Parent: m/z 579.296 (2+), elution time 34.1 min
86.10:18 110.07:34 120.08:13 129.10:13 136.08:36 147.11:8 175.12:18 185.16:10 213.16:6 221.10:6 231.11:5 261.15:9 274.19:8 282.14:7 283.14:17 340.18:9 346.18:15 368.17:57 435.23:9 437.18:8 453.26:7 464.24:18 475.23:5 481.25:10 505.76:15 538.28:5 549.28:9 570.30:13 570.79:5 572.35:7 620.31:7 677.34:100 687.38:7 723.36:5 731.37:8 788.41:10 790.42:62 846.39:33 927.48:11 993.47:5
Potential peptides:
* [Delta:H(2)C(2)]-FGHLGANPYR (confidence 65%)
Measured neutral mass: 1156.577 Da
Peaks accounted for:
86.10 imm L/I
110.07 imm H
120.08 imm F
136.08 imm Y
175.12 y1
231.11 b2
340.18 a3
368.17 b3
435.23 y3
453.26 a4
464.24 y8 2+
481.25 b4
538.28 b5
549.28 y4
620.31 y5
677.34 y6
790.42 y7
927.48 y8

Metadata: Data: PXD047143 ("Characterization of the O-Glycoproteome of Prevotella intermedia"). This one is from Prevotella intermedia ATCC 25611 = DSM 20706. The sample: strain: ATCC 25611. Enzyme: trypsin. The measurements were made on Orbitrap Fusion Lumos.